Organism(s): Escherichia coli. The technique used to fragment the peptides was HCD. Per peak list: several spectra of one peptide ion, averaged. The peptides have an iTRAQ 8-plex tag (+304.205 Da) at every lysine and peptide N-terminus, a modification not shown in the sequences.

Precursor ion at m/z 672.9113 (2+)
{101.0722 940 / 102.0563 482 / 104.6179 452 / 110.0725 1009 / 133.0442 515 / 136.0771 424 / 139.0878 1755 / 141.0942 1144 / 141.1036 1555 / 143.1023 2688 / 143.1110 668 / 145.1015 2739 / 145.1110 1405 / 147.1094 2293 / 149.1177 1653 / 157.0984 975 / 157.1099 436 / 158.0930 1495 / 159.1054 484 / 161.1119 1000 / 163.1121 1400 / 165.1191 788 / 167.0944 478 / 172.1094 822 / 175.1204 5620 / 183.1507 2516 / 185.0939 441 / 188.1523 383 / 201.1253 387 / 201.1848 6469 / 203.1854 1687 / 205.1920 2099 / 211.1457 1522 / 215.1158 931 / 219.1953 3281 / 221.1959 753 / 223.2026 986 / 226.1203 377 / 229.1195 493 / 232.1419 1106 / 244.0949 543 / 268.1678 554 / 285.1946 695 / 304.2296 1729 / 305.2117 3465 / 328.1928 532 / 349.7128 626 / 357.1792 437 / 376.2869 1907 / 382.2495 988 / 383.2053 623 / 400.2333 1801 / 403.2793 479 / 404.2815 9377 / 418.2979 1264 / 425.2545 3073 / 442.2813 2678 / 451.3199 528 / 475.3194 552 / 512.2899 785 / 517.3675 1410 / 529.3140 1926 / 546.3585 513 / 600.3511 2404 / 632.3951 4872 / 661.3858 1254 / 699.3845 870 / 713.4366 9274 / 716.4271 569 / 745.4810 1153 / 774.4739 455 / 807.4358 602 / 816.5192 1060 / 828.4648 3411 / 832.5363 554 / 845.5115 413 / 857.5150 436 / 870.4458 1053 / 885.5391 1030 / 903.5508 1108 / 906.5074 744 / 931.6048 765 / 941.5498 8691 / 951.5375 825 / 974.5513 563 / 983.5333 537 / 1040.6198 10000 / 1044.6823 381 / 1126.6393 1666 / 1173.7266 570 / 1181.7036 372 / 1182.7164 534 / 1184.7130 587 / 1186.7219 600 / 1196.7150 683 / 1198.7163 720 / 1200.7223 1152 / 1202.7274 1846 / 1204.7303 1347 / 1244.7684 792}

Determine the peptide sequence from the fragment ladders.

A precursor at m/z 672.9113 with charge 2+ means a neutral mass of 1343.808 Da.

y ladder as read from the C-terminus, with water plus a proton (19.018) as the base:
y1 175.1204: +156.1026 = R
y2 232.1419: +57.0215 = G
y4 442.2813: +210.1394 = possibly L/I + P
y5 529.3140: +87.0327 = S
y6 600.3511: +71.0371 = A
y7 713.4366: +113.0855 = L/I
y8 828.4648: +115.0282 = D
y9 941.5498: +113.0850 = L/I
Last y ion to MH+: 403.27 = V with the terminal +304.21

b series, N-terminal end first, starting from the mass of a proton (1.007):
b1 404.2815: +403.2742 = V with the terminal +304.21
b2 517.3675: +113.0860 = L/I
b3 632.3951: +115.0276 = D
b4 745.4810: +113.0859 = L/I
b5 816.5192: +71.0382 = A
b6 903.5508: +87.0316 = S

Together the steps give VLDLAS[gap 210.1394]GR, with each open stretch written as its mass. L is written for L/I.

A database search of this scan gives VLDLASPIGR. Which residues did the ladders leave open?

210.1394: PI, 210.137 by calculation
Total: 1343.808 Da calculated, 1343.808 Da from the precursor.

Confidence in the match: very high
Interpreted peaks: 175.1204 (y1 +R), 232.1419 (y2 +G), 442.2813 (y4 +PI), 529.3140 (y5 +S), 600.3511 (y6 +A), 713.4366 (y7 +L), 828.4648 (y8 +D), 941.5498 (y9 +L), 404.2815 (b1 +V), 517.3675 (b2 +L), 632.3951 (b3 +D), 745.4810 (b4 +L), 816.5192 (b5 +A), 903.5508 (b6 +S), 157.1099 (y1-H2O), 158.0930 (y1-NH3), 215.1158 (y2-NH3), 425.2545 (y4-NH3), 512.2899 (y5-NH3), 885.5391 (b6-H2O), 376.2869 (a1), 157.0984 (int(SP-CO)), 183.1507 (int(PI-CO)), 185.0939 (int(SP)), 201.1253 (int(LD-CO)), 211.1457 (int(PI)), 229.1195 (int(LD)), 268.1678 (int(PIG)), 305.2117 (intact tag)